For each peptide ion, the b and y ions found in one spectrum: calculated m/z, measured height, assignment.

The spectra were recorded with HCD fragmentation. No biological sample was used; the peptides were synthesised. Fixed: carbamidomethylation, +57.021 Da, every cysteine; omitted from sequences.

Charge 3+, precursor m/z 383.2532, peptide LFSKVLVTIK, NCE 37
147.1128 100 y1
260.1969 43 y2
261.1598 8 b2
348.1918 2 b3
361.2445 60 y3
400.7838 4 y7^2
460.3130 33 y4
476.2867 4 b4
573.3970 37 y5
575.3552 14 b5
672.4655 41 y6
688.4392 3 b6
800.5604 6 y7
887.5924 4 y8

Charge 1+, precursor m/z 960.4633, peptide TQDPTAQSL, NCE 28
219.1339 1 y2
230.1135 8 b2
345.1405 27 b3
347.1925 12 y3
418.2296 5 y4
442.1932 4 b4
519.2773 2 y5
543.2409 15 b5
614.2780 66 b6
616.3301 100 y6
731.3570 26 y7
742.3366 61 b7
829.3687 24 b8
859.4156 1 y8

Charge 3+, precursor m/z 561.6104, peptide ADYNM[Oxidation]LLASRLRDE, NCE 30
187.0713 27 b2
344.6905 1 y5^2
350.1347 5 b3
388.2065 6 y6^2
423.7250 27 y7^2
480.2671 30 y8^2
532.2725 6 y4
536.8091 41 y9^2
610.3268 51 y10^2
611.2130 2 b5
667.3483 100 y11^2
710.8719 2 b12^2
748.8799 88 y12^2
775.4057 18 y6
806.3934 44 y13^2

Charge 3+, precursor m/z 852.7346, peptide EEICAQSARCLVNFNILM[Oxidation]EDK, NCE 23
147.1128 8 y1
259.0925 58 b2
372.1765 12 b3
513.2523 4 y8^2
532.2072 8 b4
538.2177 21 y4
570.2737 8 y9^2
603.2443 33 b5
651.3018 42 y5
659.7975 21 b11^2
709.3318 12 b12^2
764.3859 21 y6
766.3532 12 b13^2
834.4158 29 y13^2
839.8875 8 b14^2
869.9344 17 y14^2
878.4288 38 y7
913.4504 62 y15^2
953.4509 8 b16^2
977.4797 62 y16^2
1009.9930 4 b17^2
1012.9982 62 y17^2
1025.4972 29 y8
1093.0135 100 y18^2
1139.5402 75 y9
1149.5555 42 y19^2
1205.5454 8 b20^2
1238.6085 25 y10
1318.5879 8 b11
1417.6562 8 b12

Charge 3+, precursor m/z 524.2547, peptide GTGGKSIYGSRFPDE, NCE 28
148.0604 100 y1
159.0764 22 b2
216.0979 2 b3
263.0874 25 y2
301.1689 2 b7^2
360.1401 12 y3
401.2143 3 b5
404.1852 4 y7^2
485.7169 10 y8^2
488.2463 8 b6
507.2086 5 y4
532.7778 13 b11^2
601.3304 42 b7
606.3120 23 b12^2
678.3331 6 y12^2
706.8439 73 y13^2
712.3519 44 b14^2
750.3417 12 y6
764.3937 5 b8
807.3632 53 y7
821.4152 4 b9
970.4265 18 y8
1170.5426 2 y10

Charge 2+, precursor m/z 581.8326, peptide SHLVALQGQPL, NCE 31
132.1019 6 y1
225.0982 6 b2
229.1547 100 y2
311.1896 1 b6^2
338.1823 9 b3
375.2189 4 b7^2
403.7296 2 b8^2
437.2507 10 b4
508.2878 17 b5
516.2853 1 b10^2
621.3719 17 b6
749.4304 11 b7
806.4519 6 b8
934.5105 22 b9